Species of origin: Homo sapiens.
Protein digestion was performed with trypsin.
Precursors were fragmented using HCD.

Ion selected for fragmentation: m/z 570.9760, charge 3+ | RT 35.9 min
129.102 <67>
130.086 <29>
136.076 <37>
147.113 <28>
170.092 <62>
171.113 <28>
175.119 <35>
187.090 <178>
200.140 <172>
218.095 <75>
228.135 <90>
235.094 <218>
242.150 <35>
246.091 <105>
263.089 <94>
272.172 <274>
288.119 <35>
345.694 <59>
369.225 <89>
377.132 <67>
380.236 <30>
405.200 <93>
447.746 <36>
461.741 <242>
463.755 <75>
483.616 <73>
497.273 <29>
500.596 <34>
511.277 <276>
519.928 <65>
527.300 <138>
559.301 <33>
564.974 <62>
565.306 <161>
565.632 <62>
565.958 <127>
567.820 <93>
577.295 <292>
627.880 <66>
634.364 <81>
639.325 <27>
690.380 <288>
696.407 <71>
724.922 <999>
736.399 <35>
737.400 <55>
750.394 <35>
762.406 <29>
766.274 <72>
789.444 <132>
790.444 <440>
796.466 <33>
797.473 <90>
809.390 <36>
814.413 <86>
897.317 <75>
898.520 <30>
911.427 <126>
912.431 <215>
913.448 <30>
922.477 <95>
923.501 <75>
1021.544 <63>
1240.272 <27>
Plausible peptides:
  MMGHRPVLVLSQNTK	very high
Modifications: none
Theoretical neutral mass: 1709.9069 Da
Precursor mass error: -0.4 ppm
Protein match: T-complex protein 1 subunit gamma (CCT3, P49368)
Order not shown by the fragments: R5-V7, S11-T14
Ions assigned:
m/z 129.102: y1-H2O
m/z 130.086: y1-NH3
m/z 147.113: y1
m/z 235.094: a2
m/z 263.089: b2
m/z 345.694: y6^2+
m/z 405.200: b7^2+
m/z 461.741: b8^2+
m/z 483.616: y13^3+
m/z 511.277: b9^2+
m/z 527.300: y14^3+
m/z 559.301: b10-NH3^2+
m/z 564.974: precursor-H2O^3+
m/z 565.306: precursor-NH3^3+
m/z 567.820: b10^2+
m/z 577.295: y5
m/z 627.880: y11^2+
m/z 690.380: y6
m/z 696.407: y12^2+
m/z 724.922: y13^2+
m/z 789.444: y7
m/z 790.444: y14^2+
m/z 809.390: b7
m/z 922.477: b8
m/z 1021.544: b9